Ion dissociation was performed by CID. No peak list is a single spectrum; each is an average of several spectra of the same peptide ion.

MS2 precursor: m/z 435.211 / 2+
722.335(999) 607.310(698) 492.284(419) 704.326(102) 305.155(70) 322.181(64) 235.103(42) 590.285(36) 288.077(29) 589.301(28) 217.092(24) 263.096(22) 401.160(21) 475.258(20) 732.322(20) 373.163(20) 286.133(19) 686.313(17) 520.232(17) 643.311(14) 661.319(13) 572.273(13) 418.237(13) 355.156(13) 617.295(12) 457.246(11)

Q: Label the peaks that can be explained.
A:
mz,ion
322.181,y2
492.284,y4
607.310,y5
722.335,y6
263.096,b2
305.155,y2-17
418.237,y3-17
475.258,y4-17
589.301,y5-18
590.285,y5-17
704.326,y6-18
235.103,a2
286.133,internal DGI
288.077,internal DDG
401.160,internal DDGI

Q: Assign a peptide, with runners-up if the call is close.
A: FDDGIFR
Confidence in the match: confident, 99%
Alternatives: nothing close

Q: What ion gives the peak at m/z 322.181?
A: What appears at m/z 322.181 is y2, namely the last 2 residues (FR), charge 1+.

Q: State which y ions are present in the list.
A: y2, y4, y5 and y6.